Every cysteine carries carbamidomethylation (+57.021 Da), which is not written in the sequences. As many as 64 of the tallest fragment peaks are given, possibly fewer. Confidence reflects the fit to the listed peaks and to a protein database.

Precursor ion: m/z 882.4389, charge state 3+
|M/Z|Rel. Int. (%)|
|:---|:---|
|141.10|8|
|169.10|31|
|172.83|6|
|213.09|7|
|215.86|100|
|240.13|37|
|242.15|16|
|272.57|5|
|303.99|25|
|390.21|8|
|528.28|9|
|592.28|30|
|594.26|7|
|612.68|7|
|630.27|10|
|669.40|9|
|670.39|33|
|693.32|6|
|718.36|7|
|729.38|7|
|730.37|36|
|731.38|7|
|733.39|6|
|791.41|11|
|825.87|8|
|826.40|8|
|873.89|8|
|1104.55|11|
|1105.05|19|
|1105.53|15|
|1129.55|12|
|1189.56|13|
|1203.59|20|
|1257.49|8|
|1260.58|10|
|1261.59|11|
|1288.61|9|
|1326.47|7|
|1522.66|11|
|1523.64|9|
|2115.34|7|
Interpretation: PAAPTPTVNTAHAGAVGPSNELP(ox)GMSGK
Certainty: 40%
Alternatives: PAAPTPTVNTAHAGAVGPSNELPGM(ox)SGK, 20%
The site of the modification is ambiguous.
Precursor neutral mass: 2644.295 Da
Interpreted peaks (first sequence): a2 = 141.10, b2 = 169.10, b3 = 240.13, y6 = 592.28, y26+++ = 826.40, y12 = 1189.56, y25++ = 1203.59, y13 = 1288.61

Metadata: This one is from Bos taurus. Conditions of this sample: material: hypothalamic arcuate nucleus. Proteolysis: trypsin. Setup: Q Exactive HF, HCD.